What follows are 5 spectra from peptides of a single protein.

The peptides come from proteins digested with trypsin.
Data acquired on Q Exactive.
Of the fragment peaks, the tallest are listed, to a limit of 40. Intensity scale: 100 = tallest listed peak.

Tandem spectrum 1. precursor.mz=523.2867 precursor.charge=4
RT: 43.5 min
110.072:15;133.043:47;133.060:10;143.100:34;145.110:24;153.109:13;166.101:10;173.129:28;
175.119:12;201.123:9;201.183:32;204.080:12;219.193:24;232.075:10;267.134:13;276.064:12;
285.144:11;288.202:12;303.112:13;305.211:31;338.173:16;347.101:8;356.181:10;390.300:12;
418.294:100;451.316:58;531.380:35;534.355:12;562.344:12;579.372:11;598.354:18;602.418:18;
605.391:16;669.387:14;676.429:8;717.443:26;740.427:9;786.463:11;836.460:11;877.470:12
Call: [iTRAQ8plex]-LLADC[Carbamidomethyl]ITVC[Carbamidomethyl]AAM[Oxidation]K[iTRAQ8plex], 0.99
Labelled peaks: 451.316 y1 | 598.354 y2 | 669.387 y3 | 740.427 y4 | 418.294 b1 | 531.380 b2 | 602.418 b3 | 717.443 b4 | 877.470 b5 | 534.355 y2-64 | 605.391 y3-64 | 676.429 y4-64 | 836.460 y5-64 | 390.300 a1 | 303.112 int. C[Carbamidomethyl]AA | 347.101 int. ADC[Carbamidomethyl] | 133.043 C(cam) immonium | 305.211 cleaved tag

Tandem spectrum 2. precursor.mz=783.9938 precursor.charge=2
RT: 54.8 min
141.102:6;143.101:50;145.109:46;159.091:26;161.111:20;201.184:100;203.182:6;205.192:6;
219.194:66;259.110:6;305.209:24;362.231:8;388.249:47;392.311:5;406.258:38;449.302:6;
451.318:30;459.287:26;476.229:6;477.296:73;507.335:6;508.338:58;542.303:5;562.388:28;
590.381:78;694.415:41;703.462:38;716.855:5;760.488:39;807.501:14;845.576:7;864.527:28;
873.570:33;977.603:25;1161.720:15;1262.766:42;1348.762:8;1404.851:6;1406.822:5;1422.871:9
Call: [iTRAQ8plex]-TAILGLWGK[iTRAQ8plex], 0.99
Labelled peaks: 451.318 y1 | 508.338 y2 | 694.415 y3 | 807.501 y4 | 864.527 y5 | 977.603 y6 | 1161.720 y8 | 406.258 b1 | 477.296 b2 | 590.381 b3 | 703.462 b4 | 760.488 b5 | 873.570 b6 | 459.287 b2-18 | 449.302 a2 | 562.388 a3 | 845.576 a6 | 159.091 W immonium | 305.209 cleaved tag

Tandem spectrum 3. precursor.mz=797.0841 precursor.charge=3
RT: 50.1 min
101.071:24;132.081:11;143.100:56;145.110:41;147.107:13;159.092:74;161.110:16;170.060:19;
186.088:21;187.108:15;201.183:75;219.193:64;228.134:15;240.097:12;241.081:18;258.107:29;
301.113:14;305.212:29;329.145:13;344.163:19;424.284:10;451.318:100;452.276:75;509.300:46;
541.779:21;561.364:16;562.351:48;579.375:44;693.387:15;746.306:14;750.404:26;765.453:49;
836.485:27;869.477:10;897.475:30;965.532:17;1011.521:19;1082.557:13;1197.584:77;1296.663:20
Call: [iTRAQ8plex]-FGPSGFNADVQEAWQK[iTRAQ8plex], 0.99
Labelled peaks: 451.318 y1 | 579.375 y2 | 765.453 y3 | 836.485 y4 | 965.532 y5 | 452.276 b1 | 509.300 b2 | 693.387 b4 | 750.404 b5 | 897.475 b6 | 1011.521 b7 | 1082.557 b8 | 1197.584 b9 | 1296.663 b10 | 561.364 y2-18 | 562.351 y2-17 | 424.284 a1 | 869.477 a6 | 186.088 int. NA | 228.134 int. VQ | 240.097 int. QE-18 | 258.107 int. QE | 301.113 int. NAD | 329.145 int. QEA | 101.071 Q immonium | 159.092 W immonium | 305.212 cleaved tag

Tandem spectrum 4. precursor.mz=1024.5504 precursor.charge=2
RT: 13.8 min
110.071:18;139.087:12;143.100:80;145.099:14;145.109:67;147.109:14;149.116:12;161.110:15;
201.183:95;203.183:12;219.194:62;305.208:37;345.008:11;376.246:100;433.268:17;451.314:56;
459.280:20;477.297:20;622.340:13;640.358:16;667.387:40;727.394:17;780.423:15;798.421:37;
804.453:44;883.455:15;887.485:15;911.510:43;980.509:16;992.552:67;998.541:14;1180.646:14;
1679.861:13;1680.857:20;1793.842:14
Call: [iTRAQ8plex]-ATYSALSVM[Oxidation]HSEK[iTRAQ8plex], 0.99
Labelled peaks: 451.314 y1 | 667.387 y3 | 804.453 y4 | 376.246 b1 | 477.297 b2 | 640.358 b3 | 727.394 b4 | 798.421 b5 | 911.510 b6 | 998.541 b7 | 887.485 y5-64 | 459.280 b2-18 | 622.340 b3-18 | 780.423 b5-18 | 1180.646 b9-64 | 992.552 precursor-64^2+ | 110.071 H immonium | 305.208 cleaved tag

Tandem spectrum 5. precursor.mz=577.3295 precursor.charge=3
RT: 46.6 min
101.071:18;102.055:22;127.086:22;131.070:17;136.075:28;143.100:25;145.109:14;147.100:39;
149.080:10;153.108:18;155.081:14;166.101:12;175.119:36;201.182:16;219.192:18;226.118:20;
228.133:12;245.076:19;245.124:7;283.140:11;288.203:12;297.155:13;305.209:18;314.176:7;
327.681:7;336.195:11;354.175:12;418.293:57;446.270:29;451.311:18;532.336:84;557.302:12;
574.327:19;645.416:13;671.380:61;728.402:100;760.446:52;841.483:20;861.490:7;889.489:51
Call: [iTRAQ8plex]-LNIDEIGPQALSR, 0.99
Labelled peaks: 175.119 y1 | 446.270 y4 | 574.327 y5 | 671.380 y6 | 336.195 y6^2+ | 728.402 y7 | 841.483 y8 | 418.293 b1 | 532.336 b2 | 645.416 b3 | 760.446 b4 | 889.489 b5 | 245.124 y2-17 | 557.302 y5-17 | 327.681 y6-17^2+ | 861.490 a5 | 127.086 int. GP-28 | 155.081 int. GP | 226.118 int. PQ | 228.133 int. NI | 245.076 int. DE | 283.140 int. GPQ | 297.155 int. PQA | 354.175 int. GPQA | 101.071 Q immonium | 102.055 E immonium | 305.209 cleaved tag

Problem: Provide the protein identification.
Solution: Beta globin (Q8JH87).

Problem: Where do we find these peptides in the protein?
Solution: TAILGLWGK (9-17), LNIDEIGPQALSR (18-30), ATYSALSVMHSEK (83-95), LLADCITVCAAMK (105-117), FGPSGFNADVQEAWQK (118-133).

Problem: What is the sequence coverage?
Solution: Together they cover 64 out of 147 residues (44%).